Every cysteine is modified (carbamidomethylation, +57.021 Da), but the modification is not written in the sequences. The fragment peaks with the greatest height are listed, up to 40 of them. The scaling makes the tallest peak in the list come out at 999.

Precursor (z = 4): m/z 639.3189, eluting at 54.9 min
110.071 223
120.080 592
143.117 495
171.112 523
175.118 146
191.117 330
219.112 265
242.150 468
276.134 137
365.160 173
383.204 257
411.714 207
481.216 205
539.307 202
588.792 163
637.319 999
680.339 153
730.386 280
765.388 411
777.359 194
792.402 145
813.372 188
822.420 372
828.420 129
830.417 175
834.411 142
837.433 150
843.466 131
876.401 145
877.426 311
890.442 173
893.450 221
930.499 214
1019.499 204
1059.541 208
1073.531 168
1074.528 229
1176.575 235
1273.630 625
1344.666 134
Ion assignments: 175.118 y1+ +R, 539.307 y5+, 383.204 y7++ +PE, 822.420 y8+ +G, 411.714 y8++, 893.450 y9+ +A, 1176.575 y12+ +PGE, 588.792 y12++, 1273.630 y13+ +P, 637.319 y13++, 1344.666 y14+ +A, 877.426 y19++, 1019.499 y22++ +GNL, 171.112 b2+ +GL, 242.150 b3+ +A, 1073.531 b12+, 1074.528 y23-H2O++, 143.117 a2+, 191.117 int AF-CO, 219.112 int AF, 276.134 int FQ, 110.071 imm H, 120.080 imm F
Proposed sequence: GLAFQGNLSGAGHAPPGEAGPEGHLGR - 99%
Calculated mass: 2553.2473 Da
Backbone bonds with an ion: 13 of 26
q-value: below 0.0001
Source protein: RRM domain-containing protein (TGME49_206670, S8F8N1)
Organism: Toxoplasma gondii
Measured neutral mass: 2553.246 Da
Order not shown by the fragments: G1-L2, F4-Q5, G6-L8, S9-G12, P16-E18, P21-E22, G23-G26

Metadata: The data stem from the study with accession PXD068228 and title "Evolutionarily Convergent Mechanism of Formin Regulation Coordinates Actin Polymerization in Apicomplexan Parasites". Species of origin: Toxoplasma gondii ME49. The digestion used trypsin. MS/MS acquired on Orbitrap Eclipse.